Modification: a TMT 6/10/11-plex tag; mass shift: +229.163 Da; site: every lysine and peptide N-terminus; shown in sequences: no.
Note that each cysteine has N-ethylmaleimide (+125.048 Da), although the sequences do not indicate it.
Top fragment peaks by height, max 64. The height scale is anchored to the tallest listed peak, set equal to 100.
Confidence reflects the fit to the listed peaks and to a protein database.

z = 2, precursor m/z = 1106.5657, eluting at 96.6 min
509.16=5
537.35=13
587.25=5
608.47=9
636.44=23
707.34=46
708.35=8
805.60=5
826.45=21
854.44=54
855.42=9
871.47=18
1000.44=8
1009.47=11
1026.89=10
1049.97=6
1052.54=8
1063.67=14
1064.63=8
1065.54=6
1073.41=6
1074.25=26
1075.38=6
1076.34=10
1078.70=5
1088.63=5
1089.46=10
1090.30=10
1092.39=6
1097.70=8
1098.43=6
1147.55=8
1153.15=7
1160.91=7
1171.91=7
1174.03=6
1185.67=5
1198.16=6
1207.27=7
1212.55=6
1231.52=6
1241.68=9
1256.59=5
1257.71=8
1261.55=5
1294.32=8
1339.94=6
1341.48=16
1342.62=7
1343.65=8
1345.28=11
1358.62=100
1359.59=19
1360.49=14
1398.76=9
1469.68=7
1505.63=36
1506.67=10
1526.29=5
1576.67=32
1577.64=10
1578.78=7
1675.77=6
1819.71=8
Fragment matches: y4 = 587.25 | y7 +QGV = 871.47 | y8 +E = 1000.44 | y9 +F = 1147.55 | y10 +N = 1261.55 | y11 +P = 1358.62 | y12 +F = 1505.63 | y13 +A = 1576.67 | y14 +V = 1675.77 | y16 +GS = 1819.71 | b3 +YGS = 537.35 | b4 +V = 636.44 | b5 +A = 707.34 | b6 +F = 854.44 | b9 +PNF = 1212.55 | b11 +EQ = 1469.68 | a3 = 509.16 | a4 = 608.47 | a6 = 826.45 | b10 or y11-NH3 = 1341.48 | precursor-H2O++ = 1097.70 | b5 iso1 = 708.35 | b6 iso1 = 855.42 | y11 iso1 = 1359.59 | y12 iso1 = 1506.67 | y13 iso1 = 1577.64
Putative peptide: YGSVAFPNFEQGVACLR 99%
Precursor error: +8.3 ppm
Share of listed intensity explained: 62%
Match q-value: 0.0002
Protein's organism: Mus musculus
Precursor neutral mass: 2211.117 Da
Order not fixed by the main ion series: G2-S3, G12-V13, A14-R17

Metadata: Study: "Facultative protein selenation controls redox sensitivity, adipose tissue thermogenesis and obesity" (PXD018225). Sample origin: Mus musculus. The enzyme used for digestion was trypsin. Mass spectrometer: LTQ Orbitrap Velos. Fragmentation method: CID. Fragments were measured at unit resolution, so match them within 0.5 m/z.